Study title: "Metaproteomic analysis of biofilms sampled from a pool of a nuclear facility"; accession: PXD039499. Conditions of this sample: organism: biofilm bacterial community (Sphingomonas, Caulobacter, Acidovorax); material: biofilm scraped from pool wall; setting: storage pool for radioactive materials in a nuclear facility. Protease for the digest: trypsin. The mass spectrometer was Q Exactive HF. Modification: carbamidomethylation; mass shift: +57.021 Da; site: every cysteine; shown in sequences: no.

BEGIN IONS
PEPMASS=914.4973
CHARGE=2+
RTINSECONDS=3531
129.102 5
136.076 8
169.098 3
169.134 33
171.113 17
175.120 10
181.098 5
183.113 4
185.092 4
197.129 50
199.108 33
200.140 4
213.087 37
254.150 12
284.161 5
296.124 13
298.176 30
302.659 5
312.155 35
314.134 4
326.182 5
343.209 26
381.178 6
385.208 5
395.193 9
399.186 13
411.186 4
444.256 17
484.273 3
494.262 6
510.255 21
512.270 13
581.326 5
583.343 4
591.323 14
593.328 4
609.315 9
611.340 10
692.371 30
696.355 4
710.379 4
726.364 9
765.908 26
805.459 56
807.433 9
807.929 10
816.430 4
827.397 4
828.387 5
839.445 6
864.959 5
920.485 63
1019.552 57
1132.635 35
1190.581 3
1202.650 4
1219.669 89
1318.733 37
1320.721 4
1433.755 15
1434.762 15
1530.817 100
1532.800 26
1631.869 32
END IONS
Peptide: VPTPDVSLVDLTFTPAR
Confidence: 99%
Close rivals: -
Elemental formula: C83H134N20O26
Calculated monoisotopic mass: 1826.9778 Da
Backbone bonds with an ion: 15 of 16
Measured neutral mass: 1826.980 Da
Stretches of unproven order: P15-A16
Peak assignments: y1 at 175.120 | y3 at 343.209 | y4 at 444.256 | y5 at 591.323 | y6 at 692.371 | y7 at 805.459 | y8 at 920.485 | y9 at 1019.552 | y10 at 1132.635 | y11 at 1219.669 | y12 at 1318.733 | y13 at 1433.755 | y14 at 1530.817 | y14^2 at 765.908 | y15 at 1631.869 | y15^2 at 816.430 | y16^2 at 864.959 | b2 at 197.129 | b3 at 298.176 | b5 at 510.255 | b6 at 609.315 | b7 at 696.355 | y3-17 at 326.182 | y11-17 at 1202.650 | y15-18^2 at 807.433 | y15-17^2 at 807.929 | a2 at 169.134 | a6 at 581.326 | int. PA at 169.098 | int. PT-28 at 171.113 | int. PT-18 at 181.098 | int. PD-28 at 185.092 | int. PT at 199.108 | int. PD at 213.087 | int. TPD-18 at 296.124 | int. PDV at 312.155 | int. TPD at 314.134 | int. PDVS at 399.186 | int. PTPD at 411.186 | int. PDVSL at 512.270 | int. PDVSLV at 611.340 | y13 13C at 1434.762